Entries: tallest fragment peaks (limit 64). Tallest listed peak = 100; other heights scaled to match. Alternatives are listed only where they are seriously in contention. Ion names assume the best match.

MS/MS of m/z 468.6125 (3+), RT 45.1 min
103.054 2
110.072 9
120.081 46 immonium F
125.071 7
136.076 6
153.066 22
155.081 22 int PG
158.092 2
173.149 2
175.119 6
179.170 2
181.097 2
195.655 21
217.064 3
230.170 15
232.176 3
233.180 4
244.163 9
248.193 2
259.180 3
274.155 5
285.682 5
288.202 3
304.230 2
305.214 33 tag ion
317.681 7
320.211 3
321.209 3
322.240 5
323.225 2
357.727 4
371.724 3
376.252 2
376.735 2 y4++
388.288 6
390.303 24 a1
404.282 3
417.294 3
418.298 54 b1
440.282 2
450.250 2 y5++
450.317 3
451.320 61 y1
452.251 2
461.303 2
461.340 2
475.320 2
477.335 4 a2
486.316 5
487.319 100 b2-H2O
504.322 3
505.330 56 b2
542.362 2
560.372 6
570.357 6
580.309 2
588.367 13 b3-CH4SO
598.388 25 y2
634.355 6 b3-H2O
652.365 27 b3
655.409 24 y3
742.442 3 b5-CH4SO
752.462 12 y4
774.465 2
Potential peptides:
  [TMTpro]-ISM[Oxidation]PGFK[TMTpro]	firm, 99%
Modifications: a TMTpro tag on the N-terminus, oxidation on M3 and a TMTpro tag on K7
Molecular formula: C52[13C]14H108N10[15N]4O16S
Share of listed intensity explained: 71%
Backbone bonds with an ion: 6 of 6
Protein match: Neuroblast differentiation-associated protein AHNAK (AHNAK, Q09666)
Taxon: Homo sapiens
Order not shown by the fragments: none

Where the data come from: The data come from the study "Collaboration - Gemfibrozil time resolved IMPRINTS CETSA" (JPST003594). The sample under study is from Homo sapiens. Sample conditions: strain: PC3; fraction: 17. Digest: trypsin. Fragmentation by HCD; spectra measured on Q Exactive.